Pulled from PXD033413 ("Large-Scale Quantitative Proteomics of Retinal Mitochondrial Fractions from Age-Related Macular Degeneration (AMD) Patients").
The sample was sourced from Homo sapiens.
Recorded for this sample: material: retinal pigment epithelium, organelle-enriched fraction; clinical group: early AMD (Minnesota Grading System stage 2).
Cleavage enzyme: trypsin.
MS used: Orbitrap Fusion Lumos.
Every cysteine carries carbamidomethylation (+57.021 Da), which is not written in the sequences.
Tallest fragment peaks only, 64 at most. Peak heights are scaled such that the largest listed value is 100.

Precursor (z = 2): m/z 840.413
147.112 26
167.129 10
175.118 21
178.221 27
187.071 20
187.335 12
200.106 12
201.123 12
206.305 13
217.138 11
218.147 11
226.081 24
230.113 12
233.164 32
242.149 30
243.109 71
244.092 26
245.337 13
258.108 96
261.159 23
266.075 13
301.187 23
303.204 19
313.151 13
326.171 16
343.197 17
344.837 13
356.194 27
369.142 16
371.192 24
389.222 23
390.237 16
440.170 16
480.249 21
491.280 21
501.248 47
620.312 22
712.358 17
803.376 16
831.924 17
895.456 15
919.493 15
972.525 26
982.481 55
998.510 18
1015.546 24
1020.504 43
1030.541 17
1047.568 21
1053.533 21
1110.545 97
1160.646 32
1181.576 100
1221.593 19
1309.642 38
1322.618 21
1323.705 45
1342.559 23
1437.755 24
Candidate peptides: no peptide assigned
Observed mass: 1678.811 Da